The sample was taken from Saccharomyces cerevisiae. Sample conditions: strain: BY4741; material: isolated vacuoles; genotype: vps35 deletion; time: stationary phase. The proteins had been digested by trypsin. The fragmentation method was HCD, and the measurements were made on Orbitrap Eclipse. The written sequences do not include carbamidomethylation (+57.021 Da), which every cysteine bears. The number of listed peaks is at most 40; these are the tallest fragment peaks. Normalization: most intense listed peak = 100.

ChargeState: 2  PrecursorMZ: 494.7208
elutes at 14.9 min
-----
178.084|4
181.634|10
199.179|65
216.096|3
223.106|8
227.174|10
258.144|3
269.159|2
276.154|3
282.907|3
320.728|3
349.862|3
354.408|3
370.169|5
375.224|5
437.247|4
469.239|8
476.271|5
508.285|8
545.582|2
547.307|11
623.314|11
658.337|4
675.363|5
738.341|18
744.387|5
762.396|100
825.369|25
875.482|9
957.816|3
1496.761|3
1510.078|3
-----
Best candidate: YSDDAYVR, probability 99%
Mods: none | Elemental formula: C43H61N11O16 | Error: -2.8 ppm | Intensity explained: 21% | Backbone bonds with an ion: 5 of 7 | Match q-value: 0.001 | Organism: Saccharomyces cerevisiae | Neutral mass: 987.427 Da | Residues whose order the peaks leave open: Y6-R8
Annotated peaks: a2 (223.11), y3 (437.25), y4 (508.29), y5 (623.31), y6 (738.34), y7 (825.37)